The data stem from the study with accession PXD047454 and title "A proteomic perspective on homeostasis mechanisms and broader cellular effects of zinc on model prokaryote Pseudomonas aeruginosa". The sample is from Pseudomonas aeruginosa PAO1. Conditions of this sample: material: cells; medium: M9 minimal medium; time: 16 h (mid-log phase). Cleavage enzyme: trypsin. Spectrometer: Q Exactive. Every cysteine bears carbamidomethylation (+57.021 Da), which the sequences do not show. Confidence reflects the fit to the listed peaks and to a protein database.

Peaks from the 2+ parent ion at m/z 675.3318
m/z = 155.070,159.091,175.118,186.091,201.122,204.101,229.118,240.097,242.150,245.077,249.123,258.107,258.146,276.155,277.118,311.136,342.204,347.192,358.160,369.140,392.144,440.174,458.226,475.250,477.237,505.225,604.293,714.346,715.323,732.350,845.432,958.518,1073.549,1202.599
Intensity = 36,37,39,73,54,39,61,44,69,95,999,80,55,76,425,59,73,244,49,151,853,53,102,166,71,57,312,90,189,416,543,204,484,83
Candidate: FEDLLQEQAEK (very high)
Calculated mass: 1348.6511 Da | Precursor mass error: -1.5 ppm | Cleavages seen: 8 of 10 | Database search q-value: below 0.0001 | Precursor neutral mass: 1348.649 Da | Residues whose order the peaks leave open: F1-E2, E10-K11
Assignments:
276.155,y2
347.192,y3
475.250,y4
604.293,y5
732.350,y6
845.432,y7
958.518,y8
1073.549,y9
277.118,b2
392.144,b3
505.225,b4
258.146,y2-18
458.226,y4-17
714.346,y6-18
715.323,y6-17
249.123,a2
477.237,a4
201.122,internal-DL-28
229.118,internal-DL
240.097,internal-QE-18
242.150,internal-LQ
245.077,internal-ED
258.107,internal-QE
342.204,internal-DLL
358.160,internal-EDL